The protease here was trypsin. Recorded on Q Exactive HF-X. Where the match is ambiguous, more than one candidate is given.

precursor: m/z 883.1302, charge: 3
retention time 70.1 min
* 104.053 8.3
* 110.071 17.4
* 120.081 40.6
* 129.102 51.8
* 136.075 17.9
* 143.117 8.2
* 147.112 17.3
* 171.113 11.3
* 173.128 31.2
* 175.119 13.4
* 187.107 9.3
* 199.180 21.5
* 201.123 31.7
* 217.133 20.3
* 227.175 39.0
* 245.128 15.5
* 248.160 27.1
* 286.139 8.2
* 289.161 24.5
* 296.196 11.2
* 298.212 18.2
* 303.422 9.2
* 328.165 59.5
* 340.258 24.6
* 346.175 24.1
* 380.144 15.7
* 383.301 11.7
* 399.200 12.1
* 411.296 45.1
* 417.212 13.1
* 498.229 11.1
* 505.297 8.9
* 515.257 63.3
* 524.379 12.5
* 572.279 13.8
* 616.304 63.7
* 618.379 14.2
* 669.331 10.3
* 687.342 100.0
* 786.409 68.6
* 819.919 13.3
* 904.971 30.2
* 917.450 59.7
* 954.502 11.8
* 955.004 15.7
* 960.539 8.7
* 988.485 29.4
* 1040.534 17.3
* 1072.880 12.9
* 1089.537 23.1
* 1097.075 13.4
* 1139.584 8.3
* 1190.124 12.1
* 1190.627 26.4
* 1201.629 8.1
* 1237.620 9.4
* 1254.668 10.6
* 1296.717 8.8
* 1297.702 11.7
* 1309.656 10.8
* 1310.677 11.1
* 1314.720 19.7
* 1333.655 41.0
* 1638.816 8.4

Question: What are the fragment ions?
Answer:
mz,ion
175.119,y1 +R
289.161,y2 +N
515.257,y4 +PE
616.304,y5 +T
687.342,y6 +A
786.409,y7 +V
917.450,y8 +M
988.485,y9 +A
1089.537,y10 +T
1333.655,y12 +PF
227.175,b2 +IL
340.258,b3 +L
411.296,b4 +A
524.379,b5 +I
1314.720,b13
498.229,y4-17
669.331,y6-18
1296.717,b13-18
1297.702,b13-17
199.180,a2
383.301,a4
143.117,IG-28 internal
171.113,IG internal
217.133,PF-28 internal
245.128,PF internal
298.212,LLA internal
328.165,PFT-18 internal
346.175,PFT internal
417.212,TAPF internal
104.053,imm M
120.081,imm F

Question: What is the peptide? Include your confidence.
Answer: ILLAIGGWNFGTAPFTAMVATPENR (prob. 99%)